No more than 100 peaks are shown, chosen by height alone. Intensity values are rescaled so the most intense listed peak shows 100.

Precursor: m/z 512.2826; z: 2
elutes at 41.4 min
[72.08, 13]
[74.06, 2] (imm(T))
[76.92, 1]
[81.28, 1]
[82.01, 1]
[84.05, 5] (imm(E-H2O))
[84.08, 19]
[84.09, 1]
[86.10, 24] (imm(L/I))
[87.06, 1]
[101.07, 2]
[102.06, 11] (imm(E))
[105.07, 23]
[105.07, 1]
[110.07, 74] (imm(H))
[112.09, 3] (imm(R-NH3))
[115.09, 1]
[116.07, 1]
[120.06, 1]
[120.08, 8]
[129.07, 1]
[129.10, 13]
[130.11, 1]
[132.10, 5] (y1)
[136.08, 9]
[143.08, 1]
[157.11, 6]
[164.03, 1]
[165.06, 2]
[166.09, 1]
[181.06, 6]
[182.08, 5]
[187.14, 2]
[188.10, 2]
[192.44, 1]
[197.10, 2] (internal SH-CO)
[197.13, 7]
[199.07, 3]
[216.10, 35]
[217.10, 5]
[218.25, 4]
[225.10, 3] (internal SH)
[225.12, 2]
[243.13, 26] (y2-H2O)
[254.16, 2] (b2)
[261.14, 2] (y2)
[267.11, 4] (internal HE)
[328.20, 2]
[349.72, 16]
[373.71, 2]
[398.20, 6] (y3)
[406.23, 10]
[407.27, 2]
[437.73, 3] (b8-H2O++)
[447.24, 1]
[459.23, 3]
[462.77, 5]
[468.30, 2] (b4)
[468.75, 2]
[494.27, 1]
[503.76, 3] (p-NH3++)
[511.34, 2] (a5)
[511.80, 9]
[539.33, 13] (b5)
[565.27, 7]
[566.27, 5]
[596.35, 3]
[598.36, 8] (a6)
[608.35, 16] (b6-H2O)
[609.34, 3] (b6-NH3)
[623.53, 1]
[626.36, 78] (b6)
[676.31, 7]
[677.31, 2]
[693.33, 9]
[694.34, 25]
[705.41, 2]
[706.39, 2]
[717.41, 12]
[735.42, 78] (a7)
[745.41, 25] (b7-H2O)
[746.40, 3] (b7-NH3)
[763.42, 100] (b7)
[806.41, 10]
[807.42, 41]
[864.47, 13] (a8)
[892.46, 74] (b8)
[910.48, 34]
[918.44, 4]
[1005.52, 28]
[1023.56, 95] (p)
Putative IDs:
* RPTIASHEL	0.99
Mods: none
Elemental formula: C44H74N14O14
Cleavages seen: 6 of 8
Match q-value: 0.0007
Source protein: Regulator of G-protein signaling 20 (RGS20, O76081)
Organism: Homo sapiens
Order not fixed by the main ion series: R1-P2, T3-I4

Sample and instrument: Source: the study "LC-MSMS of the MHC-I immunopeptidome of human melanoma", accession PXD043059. Derived from Homo sapiens. Sample conditions: extract: MHC class I immunoprecipitated peptides. The workflow contained no protease digestion step. The data come from orbitrap.